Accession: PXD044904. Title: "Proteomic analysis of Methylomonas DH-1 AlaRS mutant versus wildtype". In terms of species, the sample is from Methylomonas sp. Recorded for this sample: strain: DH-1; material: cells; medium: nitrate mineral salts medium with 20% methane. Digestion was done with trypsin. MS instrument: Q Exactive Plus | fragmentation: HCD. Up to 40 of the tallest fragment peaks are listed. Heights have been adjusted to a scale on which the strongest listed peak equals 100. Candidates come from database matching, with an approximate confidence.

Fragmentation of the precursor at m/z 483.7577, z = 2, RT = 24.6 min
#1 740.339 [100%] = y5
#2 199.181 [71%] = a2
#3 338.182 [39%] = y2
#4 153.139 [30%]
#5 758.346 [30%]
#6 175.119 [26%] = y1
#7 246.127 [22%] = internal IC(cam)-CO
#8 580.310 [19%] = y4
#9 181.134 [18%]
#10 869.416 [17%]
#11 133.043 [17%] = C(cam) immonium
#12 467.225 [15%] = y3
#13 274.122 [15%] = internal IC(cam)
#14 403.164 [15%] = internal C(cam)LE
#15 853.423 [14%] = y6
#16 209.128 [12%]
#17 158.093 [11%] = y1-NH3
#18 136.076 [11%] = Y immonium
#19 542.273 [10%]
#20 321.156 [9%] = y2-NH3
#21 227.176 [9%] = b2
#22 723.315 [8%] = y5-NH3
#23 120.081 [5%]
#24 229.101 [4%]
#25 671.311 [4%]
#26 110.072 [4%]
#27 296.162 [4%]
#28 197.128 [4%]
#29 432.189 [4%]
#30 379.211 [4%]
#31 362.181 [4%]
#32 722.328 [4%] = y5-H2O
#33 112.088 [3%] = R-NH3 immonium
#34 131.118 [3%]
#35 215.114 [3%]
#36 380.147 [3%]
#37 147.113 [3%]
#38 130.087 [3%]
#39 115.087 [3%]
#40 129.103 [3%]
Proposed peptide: LIC(cam)LEYR
Certainty: very strong
Elemental formula: C43H71N11O12S
Calculated mass: 965.5004 Da
Matched intensity: 70%
Bond coverage: 6 of 6
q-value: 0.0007
Order taken from the database: none